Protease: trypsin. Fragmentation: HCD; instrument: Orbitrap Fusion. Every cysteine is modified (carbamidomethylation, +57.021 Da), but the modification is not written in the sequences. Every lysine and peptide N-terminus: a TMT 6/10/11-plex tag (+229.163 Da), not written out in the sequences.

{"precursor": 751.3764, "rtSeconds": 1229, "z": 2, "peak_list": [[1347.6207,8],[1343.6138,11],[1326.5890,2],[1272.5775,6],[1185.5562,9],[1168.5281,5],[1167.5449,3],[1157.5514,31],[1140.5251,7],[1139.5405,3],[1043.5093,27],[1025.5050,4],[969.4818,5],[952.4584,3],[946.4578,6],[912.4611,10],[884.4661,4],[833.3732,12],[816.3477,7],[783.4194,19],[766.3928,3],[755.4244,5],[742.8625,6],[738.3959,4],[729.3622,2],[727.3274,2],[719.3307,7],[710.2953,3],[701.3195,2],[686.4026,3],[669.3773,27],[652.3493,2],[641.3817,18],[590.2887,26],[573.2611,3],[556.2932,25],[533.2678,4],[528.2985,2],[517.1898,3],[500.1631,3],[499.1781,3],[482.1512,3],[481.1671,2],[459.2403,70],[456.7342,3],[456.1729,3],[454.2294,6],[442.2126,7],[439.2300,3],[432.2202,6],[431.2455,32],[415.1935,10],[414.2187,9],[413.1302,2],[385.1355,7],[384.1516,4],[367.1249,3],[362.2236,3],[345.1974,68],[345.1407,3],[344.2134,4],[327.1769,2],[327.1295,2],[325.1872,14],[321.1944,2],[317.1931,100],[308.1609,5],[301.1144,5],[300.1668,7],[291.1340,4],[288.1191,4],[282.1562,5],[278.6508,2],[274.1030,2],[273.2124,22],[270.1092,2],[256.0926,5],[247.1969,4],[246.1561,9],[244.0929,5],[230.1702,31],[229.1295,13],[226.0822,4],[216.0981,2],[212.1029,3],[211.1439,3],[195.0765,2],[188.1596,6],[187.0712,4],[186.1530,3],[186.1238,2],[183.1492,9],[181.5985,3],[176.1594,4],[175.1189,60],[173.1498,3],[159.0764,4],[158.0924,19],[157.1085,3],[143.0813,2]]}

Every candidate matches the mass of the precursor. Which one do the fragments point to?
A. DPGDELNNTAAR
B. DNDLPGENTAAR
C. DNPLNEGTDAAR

Best fit: C
Series b and y, matched ions: 6 for A, 8 for B and 19 for C.

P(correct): 99%
Ion assignments:
* 143.0813 = int AA
* 157.1085 = y1-H2O
* 158.0924 = y1-NH3
* 159.0764 = int GT
* 175.1189 = y1
* 183.1492 = int PL-CO
* 187.0712 = int EG
* 211.1439 = int PL
* 212.1029 = int NP
* 216.0981 = int NE-CO
* 226.0822 = int NE-H2O
* 229.1295 = y2-NH3
* 230.1702 = tag ion
* 244.0929 = int NE
* 246.1561 = y2
* 256.0926 = int GTD-H2O
* 270.1092 = int EGT-H2O
* 274.1030 = int GTD
* 288.1191 = int EGT
* 300.1668 = y3-NH3
* 301.1144 = int NEG
* 317.1931 = y3
* 325.1872 = int NPL
* 345.1407 = int GTDA
* 345.1974 = b1
* 415.1935 = y4-NH3
* 431.2455 = a2
* 432.2202 = y4
* 439.2300 = int NPLN
* 442.2126 = b2-NH3
* 454.2294 = int PLNE
* 459.2403 = b2
* 528.2985 = a3
* 533.2678 = y5
* 556.2932 = b3
* 573.2611 = y6-NH3
* 590.2887 = y6
* 641.3817 = a4
* 652.3493 = b4-NH3
* 669.3773 = b4
* 701.3195 = y7-H2O
* 719.3307 = y7
* 742.8625 = prec-NH3 2+
* 755.4244 = a5
* 766.3928 = b5-NH3
* 783.4194 = b5
* 816.3477 = y8-NH3
* 833.3732 = y8
* 884.4661 = a6
* 912.4611 = b6
* 946.4578 = y9
* 952.4584 = b7-NH3
* 969.4818 = b7
* 1025.5050 = y10-H2O
* 1043.5093 = y10
* 1139.5405 = y11-H2O
* 1140.5251 = y11-NH3
* 1157.5514 = y11
* 1167.5449 = b9-H2O
* 1168.5281 = b9-NH3
* 1185.5562 = b9